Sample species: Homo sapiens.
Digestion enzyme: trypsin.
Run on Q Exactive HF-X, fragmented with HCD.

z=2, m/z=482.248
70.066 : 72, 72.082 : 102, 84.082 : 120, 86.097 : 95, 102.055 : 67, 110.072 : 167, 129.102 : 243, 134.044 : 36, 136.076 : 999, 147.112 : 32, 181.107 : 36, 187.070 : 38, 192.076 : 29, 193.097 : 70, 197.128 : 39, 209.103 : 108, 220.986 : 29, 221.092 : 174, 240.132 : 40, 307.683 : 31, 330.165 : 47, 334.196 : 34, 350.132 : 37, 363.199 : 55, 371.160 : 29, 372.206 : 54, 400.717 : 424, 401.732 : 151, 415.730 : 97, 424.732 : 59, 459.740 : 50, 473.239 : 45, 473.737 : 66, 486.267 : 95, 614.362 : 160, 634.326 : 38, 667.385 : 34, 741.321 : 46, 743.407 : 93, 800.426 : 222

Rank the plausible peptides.
YGEKRPVD
Reliability: near certain

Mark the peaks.
immonium P	70.066
immonium V	72.082
immonium K-NH3	84.082
immonium E	102.055
y1	134.044
immonium Y	136.076
internal GE	187.070
a2	193.097
internal PV	197.128
b2	221.092
y5++	307.683
y3	330.165
b3	350.132
y6-H2O++	363.199
y6++	372.206
y7++	400.717
b7++	415.730
p-H2O++	473.239
p-NH3++	473.737
y4	486.267
y5	614.362
b5	634.326
y6	743.407
y7	800.426

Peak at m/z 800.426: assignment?
Ion: y7. m/z: 800.426. Corresponds to the last 7 residues (GEKRPVD), charge 1+.